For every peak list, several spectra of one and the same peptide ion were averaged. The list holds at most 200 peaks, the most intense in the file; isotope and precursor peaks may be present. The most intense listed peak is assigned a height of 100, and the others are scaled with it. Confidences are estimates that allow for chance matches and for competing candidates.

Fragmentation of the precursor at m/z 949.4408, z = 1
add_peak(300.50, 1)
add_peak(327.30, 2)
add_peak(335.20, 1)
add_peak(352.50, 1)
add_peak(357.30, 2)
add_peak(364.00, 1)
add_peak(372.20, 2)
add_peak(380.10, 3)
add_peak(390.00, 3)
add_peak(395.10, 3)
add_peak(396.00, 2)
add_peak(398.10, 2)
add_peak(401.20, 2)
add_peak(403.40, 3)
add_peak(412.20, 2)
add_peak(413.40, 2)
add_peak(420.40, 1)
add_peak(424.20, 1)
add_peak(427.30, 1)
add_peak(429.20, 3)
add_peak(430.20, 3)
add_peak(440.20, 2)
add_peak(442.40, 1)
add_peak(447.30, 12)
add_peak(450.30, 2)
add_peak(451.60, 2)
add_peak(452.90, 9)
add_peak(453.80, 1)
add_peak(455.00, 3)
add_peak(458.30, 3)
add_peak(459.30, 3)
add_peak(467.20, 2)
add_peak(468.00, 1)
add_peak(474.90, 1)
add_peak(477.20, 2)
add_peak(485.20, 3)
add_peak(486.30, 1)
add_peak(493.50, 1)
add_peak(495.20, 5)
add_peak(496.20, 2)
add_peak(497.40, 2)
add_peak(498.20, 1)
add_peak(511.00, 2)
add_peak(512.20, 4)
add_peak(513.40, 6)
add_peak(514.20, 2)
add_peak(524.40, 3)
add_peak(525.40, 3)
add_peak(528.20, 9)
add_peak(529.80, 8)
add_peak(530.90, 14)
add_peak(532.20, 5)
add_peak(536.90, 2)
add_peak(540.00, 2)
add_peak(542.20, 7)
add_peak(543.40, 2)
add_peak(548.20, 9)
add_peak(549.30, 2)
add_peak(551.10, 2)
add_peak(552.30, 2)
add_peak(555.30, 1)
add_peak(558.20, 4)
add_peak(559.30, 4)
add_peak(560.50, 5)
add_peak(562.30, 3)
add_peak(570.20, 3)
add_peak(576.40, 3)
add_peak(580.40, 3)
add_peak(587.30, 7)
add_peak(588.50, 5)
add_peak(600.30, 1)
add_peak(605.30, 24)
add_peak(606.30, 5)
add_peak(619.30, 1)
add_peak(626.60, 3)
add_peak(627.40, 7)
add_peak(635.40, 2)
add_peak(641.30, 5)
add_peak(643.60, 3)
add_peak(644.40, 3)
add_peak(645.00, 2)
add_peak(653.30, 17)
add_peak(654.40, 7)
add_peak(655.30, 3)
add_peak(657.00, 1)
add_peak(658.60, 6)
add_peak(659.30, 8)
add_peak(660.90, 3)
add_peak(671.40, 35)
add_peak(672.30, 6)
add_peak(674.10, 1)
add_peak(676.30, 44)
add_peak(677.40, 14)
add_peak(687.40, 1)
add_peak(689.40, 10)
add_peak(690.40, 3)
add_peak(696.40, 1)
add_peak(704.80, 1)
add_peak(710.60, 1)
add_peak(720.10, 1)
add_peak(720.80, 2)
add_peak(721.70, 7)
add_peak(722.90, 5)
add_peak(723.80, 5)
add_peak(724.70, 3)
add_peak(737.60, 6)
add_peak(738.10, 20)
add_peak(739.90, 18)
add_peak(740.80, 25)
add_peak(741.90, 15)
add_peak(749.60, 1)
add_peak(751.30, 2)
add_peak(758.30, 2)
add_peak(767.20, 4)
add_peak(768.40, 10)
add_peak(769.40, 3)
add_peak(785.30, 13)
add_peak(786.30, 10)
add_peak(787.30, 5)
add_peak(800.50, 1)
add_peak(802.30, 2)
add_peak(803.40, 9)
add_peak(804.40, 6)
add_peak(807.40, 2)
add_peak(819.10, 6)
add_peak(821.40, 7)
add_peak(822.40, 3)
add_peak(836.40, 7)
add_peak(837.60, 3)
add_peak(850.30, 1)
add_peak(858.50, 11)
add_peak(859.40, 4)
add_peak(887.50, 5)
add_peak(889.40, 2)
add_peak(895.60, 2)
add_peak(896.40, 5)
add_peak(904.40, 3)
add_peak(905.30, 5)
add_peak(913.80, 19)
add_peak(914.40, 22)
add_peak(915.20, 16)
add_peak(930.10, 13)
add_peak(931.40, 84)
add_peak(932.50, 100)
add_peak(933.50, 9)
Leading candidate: LC(+57.02)AGTGENK (confident, 99%)
Molecular formula: C37H64N12O15S | Monoisotopic mass: 948.4335 Da | Share of listed intensity explained: 39% | Backbone bonds with an ion: 6 of 8 | Protein: Lactotransferrin (LTF, P02788)
Ion assignments: {"447.30": "y4", "548.20": "y5", "549.30": "y5 M+1", "605.30": "y6", "606.30": "y6 M+1", "671.40": "b7-H2O", "672.30": "b7-H2O M+1", "676.30": "y7", "677.40": "y7 M+1", "689.40": "b7", "690.40": "b7 M+1", "785.30": "b8-H2O", "803.40": "b8", "931.40": "precursor-H2O", "932.50": "precursor-NH3"}

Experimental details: Source species: Homo sapiens. MS2 fragmentation method: CID. Low-resolution MS/MS; allow 0.5 m/z on fragment masses.